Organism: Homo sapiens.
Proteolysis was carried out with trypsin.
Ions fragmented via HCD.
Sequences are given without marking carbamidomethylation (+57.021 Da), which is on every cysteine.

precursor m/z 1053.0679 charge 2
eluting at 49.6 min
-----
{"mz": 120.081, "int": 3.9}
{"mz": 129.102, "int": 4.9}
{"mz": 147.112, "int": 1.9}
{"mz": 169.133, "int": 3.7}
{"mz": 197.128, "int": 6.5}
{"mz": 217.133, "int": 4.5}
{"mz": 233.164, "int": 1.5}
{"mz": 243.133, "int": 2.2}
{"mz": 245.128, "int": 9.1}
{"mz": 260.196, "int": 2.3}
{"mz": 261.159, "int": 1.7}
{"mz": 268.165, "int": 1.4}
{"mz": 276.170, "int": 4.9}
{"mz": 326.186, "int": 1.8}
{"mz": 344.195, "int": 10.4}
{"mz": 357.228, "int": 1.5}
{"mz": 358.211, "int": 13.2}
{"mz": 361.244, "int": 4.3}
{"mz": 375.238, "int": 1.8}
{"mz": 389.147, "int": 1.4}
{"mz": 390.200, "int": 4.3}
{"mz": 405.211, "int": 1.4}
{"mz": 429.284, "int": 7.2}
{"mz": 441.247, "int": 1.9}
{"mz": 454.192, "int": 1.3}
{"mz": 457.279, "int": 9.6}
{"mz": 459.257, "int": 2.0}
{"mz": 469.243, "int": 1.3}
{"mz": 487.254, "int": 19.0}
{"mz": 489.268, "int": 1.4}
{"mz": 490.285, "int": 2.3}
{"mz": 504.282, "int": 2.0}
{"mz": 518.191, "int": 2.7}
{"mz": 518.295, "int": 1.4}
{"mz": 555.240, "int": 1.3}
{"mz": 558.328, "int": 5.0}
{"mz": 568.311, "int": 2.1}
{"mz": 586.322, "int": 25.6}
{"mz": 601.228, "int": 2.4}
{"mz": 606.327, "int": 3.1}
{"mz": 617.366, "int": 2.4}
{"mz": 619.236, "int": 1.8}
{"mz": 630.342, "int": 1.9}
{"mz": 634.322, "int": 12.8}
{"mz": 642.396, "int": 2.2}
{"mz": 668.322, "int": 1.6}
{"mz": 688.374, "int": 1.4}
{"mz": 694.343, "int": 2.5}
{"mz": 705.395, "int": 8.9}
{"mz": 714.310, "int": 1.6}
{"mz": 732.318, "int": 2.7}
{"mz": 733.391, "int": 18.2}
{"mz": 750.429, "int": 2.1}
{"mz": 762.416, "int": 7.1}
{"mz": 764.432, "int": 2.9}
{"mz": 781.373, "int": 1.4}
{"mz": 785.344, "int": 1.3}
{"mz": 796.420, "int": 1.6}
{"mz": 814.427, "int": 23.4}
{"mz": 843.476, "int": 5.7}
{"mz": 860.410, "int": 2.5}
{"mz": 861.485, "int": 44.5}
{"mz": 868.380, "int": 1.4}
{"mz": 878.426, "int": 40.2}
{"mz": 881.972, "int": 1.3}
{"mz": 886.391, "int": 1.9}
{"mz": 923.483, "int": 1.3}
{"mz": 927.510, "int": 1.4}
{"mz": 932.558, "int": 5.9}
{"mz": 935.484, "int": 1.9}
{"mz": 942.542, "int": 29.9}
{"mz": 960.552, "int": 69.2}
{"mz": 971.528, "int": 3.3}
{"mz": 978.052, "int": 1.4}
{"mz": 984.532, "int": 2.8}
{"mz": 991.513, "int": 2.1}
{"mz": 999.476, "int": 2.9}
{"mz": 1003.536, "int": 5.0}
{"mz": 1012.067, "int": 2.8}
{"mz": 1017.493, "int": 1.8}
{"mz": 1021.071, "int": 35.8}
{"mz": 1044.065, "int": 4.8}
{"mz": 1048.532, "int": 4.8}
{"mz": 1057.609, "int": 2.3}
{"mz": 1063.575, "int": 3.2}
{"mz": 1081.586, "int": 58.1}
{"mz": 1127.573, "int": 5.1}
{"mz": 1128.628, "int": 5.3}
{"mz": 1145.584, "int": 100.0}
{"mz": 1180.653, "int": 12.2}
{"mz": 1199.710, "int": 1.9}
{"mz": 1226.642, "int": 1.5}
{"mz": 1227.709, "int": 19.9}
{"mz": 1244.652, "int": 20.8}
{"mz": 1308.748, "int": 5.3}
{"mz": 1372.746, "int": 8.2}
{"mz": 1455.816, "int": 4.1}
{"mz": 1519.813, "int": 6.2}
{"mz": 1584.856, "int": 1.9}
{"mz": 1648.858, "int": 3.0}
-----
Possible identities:
- VPFLEFKVPGIPSGM(+15.99)ETLK	0.99
Mods: oxidation on M15
Error: -3.1 ppm
Intensity explained: 92%
Bond coverage: 17 of 18
From protein: Sulfotransferase 1A2 (SULT1A2, P50226)
Ions assigned: Imm-F at 120.081, y1-18 at 129.102, y1 at 147.112, a2 at 169.133, b2 at 197.128, int(PF-28) at 217.133, int(FL-28) at 233.164, int(LE) at 243.133, int(PF) at 245.128, y2 at 260.196, int(FL) at 261.159, int(PGI) at 268.165, int(FK) at 276.170, b3-18 at 326.186, b3 at 344.195, int(PFL) at 358.211, y3 at 361.244, int(FKV) at 375.238, int(PSGM(+15.99)) at 389.147, int(FLE) at 390.200, int(EFK) at 405.211, a4 at 429.284, b4 at 457.279, y9-18(2+) at 487.254, y4 at 490.285, int(EFKV) at 504.282, int(PSGM(+15.99)E) at 518.191, int(LEFK) at 518.295, a5 at 558.328, b5-18 at 568.311, b5 at 586.322, int(PSGM(+15.99)ET) at 619.236, y6-64 at 630.342, int(PFLEF) at 634.322, y6 at 694.343, a6 at 705.395, b6 at 733.391, int(PFLEFK) at 762.416, y7 at 781.373, y8-64 at 814.427, b7-18 at 843.476, y8-18 at 860.410, b7 at 861.485, y8 at 878.426, b17(2+) at 923.483, y9-64 at 927.510, a8 at 932.558, b8-18 at 942.542, b8 at 960.552, y10-64 at 984.532, y9 at 991.513, y18(2+) at 1003.536, p-64(2+) at 1021.071, p-18(2+) at 1044.065, y10 at 1048.532, b9 at 1057.609, y11-64 at 1081.586, y11-18 at 1127.573, y11 at 1145.584, y12-64 at 1180.653, a11 at 1199.710, y12-18 at 1226.642, b11 at 1227.709, y12 at 1244.652, y13-64 at 1308.748, y13 at 1372.746, y14-64 at 1455.816, y14 at 1519.813, y15-64 at 1584.856, y15 at 1648.858